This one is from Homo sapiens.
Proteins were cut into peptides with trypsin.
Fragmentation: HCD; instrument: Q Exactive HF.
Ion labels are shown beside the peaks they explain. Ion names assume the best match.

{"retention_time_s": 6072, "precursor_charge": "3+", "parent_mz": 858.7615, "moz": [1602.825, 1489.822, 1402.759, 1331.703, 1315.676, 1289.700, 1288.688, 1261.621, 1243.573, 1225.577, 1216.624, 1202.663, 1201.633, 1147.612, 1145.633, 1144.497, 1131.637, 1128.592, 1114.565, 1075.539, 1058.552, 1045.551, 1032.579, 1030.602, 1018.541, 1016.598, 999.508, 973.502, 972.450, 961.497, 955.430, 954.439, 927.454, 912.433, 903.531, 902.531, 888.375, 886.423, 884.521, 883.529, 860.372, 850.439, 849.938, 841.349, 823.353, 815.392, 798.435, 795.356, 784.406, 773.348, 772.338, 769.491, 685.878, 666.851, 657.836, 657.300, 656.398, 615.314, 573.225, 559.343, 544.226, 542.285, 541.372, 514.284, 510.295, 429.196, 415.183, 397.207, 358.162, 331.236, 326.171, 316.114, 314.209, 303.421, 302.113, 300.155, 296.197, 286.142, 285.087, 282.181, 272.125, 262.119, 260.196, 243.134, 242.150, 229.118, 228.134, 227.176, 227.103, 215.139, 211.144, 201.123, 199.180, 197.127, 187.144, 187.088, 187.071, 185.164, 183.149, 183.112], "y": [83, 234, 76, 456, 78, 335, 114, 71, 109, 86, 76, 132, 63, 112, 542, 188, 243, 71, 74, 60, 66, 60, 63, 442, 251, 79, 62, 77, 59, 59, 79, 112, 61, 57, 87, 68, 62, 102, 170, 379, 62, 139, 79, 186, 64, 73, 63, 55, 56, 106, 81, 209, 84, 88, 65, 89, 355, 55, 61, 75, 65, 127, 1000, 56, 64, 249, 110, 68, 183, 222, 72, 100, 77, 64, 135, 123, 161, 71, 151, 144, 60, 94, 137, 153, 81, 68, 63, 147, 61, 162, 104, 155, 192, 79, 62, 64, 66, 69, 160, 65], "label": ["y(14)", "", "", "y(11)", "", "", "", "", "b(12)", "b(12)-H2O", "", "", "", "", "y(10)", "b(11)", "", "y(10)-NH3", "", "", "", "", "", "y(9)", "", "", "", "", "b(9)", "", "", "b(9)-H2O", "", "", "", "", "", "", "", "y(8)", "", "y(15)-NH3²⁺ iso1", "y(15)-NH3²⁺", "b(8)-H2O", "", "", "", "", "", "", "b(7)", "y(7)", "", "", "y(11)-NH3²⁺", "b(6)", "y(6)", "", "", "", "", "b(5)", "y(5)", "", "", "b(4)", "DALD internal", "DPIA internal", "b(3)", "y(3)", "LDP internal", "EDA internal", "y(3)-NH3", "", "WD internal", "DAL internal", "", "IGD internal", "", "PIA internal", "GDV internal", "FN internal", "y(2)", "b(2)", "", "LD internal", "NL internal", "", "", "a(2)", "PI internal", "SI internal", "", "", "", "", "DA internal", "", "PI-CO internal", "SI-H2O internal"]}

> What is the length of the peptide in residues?
It has 23 residues.

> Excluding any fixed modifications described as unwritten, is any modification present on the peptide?
No modifications to list.

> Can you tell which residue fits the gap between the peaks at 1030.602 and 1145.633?
They sit 115.031 apart, and that matches aspartate (D) (residue mass 115.027).

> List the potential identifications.
IEDALDDSIGDVWDFNLDPIALK, probability 99%

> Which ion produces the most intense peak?
m/z 541.372 is due to y(5), that is, the last 5 residues (PIALK), charge 1+.